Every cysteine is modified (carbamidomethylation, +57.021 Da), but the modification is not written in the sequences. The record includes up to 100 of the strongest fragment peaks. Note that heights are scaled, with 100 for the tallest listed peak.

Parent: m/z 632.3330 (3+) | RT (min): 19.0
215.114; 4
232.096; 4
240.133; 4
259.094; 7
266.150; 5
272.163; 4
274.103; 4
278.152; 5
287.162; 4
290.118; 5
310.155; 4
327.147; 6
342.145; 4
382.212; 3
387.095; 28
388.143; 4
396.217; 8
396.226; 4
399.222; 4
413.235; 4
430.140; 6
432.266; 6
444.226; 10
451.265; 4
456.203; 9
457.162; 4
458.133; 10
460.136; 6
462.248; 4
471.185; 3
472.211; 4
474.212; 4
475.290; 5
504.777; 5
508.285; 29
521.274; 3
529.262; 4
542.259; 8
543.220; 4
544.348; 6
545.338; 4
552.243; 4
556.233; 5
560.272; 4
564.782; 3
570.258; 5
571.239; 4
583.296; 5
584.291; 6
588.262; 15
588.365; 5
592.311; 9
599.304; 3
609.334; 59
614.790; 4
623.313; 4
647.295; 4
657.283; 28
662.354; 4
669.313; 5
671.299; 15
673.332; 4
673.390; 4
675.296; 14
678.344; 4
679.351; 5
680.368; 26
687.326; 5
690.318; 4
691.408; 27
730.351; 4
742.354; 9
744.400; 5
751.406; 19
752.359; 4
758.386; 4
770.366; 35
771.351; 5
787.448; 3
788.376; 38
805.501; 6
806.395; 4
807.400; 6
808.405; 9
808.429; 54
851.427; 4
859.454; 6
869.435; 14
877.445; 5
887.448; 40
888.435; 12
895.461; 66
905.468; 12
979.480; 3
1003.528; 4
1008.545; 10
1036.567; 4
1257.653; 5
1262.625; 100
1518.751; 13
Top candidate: VTGTDGGSLVLSGAATGLYR
Certainty: 0.99
Modified residues: none | Molecular formula: C81H135N23O29 | Precursor error: -1.3 ppm | Intensity explained: 49% | Bonds covered: 12 of 19
Assignments:
mz,ion
895.461,y9
609.334,y5
808.429,y8
887.448,b10
788.376,b9
770.366,b9-H2O
508.285,y4
657.283,b8-H2O
680.368,y6
751.406,y7
588.262,b7
675.296,b8
869.435,b10-H2O
1008.545,y10
456.203,b5-H2O
592.311,y5-NH3
859.454,a10
877.445,y9-H2O
504.777,y10^2
570.258,b7-H2O
451.265,y3
474.212,b5
647.295,a8
662.354,y6-H2O
240.133,b3-H2O
274.103,internal GTD

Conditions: Organism(s): Akkermansia muciniphila ATCC BAA-835. Recorded for this sample: strain: ATCC BAA-835; treatment: monoculture; medium: BHI base medium; material: cell pellet; time: 24 h. Proteolysis was carried out with trypsin. Data acquired on timsTOF Pro.